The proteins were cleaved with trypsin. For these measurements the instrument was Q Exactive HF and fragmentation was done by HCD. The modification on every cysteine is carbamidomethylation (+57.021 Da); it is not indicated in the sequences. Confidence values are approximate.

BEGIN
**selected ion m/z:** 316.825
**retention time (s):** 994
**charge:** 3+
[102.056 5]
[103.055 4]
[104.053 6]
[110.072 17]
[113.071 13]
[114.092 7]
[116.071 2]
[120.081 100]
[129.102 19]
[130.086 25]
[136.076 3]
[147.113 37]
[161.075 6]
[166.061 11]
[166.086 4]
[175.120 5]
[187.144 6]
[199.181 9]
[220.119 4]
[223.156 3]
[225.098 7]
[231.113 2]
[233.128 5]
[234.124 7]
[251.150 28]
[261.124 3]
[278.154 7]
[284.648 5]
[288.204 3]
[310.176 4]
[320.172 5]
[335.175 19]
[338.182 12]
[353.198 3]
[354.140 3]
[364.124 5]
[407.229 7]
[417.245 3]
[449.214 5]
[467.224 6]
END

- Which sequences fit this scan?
  IHSEFGMK (0.99)

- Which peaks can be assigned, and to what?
  E immonium	102.056
M immonium	104.053
H immonium	110.072
F immonium	120.081
y1-H2O	129.102
y1-NH3	130.086
y1	147.113
a2	223.156
internal-HS	225.098
b2	251.150
y2-NH3	261.124
y2	278.154
b3-H2O	320.172
y3	335.175
b3	338.182
internal-HSE	354.140
b4-H2O	449.214
b4	467.224

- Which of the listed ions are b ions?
  b2, b3 and b4.